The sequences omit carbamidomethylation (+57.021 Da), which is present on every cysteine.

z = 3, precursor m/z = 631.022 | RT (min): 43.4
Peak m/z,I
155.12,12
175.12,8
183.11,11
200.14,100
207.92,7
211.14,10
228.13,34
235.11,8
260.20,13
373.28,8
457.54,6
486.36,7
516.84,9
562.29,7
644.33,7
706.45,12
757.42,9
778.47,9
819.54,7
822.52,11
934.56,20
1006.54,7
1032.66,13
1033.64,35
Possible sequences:
* ATDLKDILDQYEILIK | 0.90
Elemental formula: C86H143N19O28; Calculated monoisotopic mass: 1890.0350 Da; Intensity explained: 14%; Bonds covered: 6 of 15; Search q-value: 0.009
Interpreted peaks:
mz,ion
260.20,y(2)
373.28,y(3)
486.36,y(4)
644.33,b(6)
757.42,b(7)
778.47,y(6)

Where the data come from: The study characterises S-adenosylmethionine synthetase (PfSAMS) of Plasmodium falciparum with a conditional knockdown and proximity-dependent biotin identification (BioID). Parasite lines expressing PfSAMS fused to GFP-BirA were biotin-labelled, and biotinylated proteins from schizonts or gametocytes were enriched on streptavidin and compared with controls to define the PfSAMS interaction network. The sample: organism: Plasmodium falciparum; strain: NF54; extract: streptavidin pull-down of biotinylated proteins; method: nanoLC-MS/MS Orbitrap Exploris 480 DDA positive mode. enzyme=trypsin. Peptide fragmentation: HCD.